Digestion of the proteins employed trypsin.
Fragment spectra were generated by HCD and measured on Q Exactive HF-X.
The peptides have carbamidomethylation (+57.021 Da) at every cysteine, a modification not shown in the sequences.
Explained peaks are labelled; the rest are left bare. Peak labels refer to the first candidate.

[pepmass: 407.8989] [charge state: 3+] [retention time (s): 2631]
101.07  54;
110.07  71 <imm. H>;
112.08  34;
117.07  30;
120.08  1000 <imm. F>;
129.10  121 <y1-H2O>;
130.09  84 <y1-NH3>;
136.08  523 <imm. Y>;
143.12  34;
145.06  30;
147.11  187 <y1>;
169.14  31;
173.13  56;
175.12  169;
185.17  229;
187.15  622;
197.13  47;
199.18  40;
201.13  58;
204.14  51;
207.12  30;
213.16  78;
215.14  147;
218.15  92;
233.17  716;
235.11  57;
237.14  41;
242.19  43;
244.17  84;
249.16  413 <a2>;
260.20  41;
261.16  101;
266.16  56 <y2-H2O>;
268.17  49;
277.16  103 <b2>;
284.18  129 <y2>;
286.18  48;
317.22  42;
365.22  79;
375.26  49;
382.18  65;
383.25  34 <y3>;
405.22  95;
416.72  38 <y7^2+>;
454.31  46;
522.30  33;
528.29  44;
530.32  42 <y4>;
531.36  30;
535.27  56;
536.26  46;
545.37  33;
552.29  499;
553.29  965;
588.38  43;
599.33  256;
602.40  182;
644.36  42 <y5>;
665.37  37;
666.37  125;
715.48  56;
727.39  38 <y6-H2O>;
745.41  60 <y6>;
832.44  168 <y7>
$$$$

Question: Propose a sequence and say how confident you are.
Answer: LYLSTNFVHK
Confidence: almost certain, 99%

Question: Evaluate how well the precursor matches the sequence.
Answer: theoretical_mz=407.8924; error=+15.9 ppm.

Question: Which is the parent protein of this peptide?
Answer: Transcription-repair-coupling factor (mfd, A0A2X0SDE7, Brochothrix thermosphacta), residues 376 to 385.

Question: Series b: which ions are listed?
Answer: b2.